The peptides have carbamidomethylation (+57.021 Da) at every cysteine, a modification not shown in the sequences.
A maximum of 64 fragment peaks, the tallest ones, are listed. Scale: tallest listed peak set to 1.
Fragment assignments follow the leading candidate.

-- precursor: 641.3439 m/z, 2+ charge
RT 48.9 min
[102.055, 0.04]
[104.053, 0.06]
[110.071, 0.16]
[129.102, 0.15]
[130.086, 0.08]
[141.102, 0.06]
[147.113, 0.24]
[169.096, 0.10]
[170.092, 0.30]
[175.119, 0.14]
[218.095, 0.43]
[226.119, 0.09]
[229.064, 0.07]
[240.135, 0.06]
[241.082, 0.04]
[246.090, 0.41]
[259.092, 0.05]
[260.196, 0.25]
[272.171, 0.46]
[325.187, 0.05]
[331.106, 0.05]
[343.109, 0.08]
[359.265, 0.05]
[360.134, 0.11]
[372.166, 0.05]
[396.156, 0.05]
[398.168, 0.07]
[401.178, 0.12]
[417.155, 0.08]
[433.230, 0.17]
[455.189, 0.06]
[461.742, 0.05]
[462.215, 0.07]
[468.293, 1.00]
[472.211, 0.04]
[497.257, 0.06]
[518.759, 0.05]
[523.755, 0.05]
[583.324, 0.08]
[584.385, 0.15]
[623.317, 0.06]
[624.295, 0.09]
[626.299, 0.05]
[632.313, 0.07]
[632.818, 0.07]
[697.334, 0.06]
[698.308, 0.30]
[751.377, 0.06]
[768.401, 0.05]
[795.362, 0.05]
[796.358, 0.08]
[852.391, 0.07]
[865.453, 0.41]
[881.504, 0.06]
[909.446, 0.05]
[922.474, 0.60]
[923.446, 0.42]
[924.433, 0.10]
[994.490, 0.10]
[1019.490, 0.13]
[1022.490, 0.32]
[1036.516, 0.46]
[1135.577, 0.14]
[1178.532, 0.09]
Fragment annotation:
- y1, 147.11
- y2, 260.20
- y3, 359.27
- y6, 584.39
- y9, 881.50
- b3, 401.18
- b4, 472.21
- b6, 698.31
- b7, 795.36
- b8, 852.39
- b9^2+, 462.22
- b10, 1022.49
- b11, 1135.58
- y1-18, 129.10
- y1-17, 130.09
- b4-17, 455.19
- a10, 994.49
- internal PGA, 226.12
- internal PGAV, 325.19
- imm E, 102.06
Leading candidate: REDAPEPGAVLK
P(correct): 0.99
Chemical formula: C55H92N16O19
Theoretical neutral mass: 1280.6725 Da
Share of listed intensity explained: 25%
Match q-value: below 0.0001
Measured neutral mass: 1280.673 Da
Residues the ladder does not order: R1-D3, P5-E6
Another precursor seems to contribute: NMNGPQGDPVPR/2 at m/z 641.30, with y1 175.12, b2 246.09, y2 272.17, b3 360.13, b4 417.16, y4 468.29, y5 583.32, y7 768.40, y8 865.45, y9 922.47, y10 1036.52

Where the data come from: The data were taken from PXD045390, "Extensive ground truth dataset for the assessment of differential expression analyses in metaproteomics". Enzyme used for proteolysis: trypsin. The measurements used Orbitrap Exploris 480 as the mass spectrometer and HCD for fragmentation.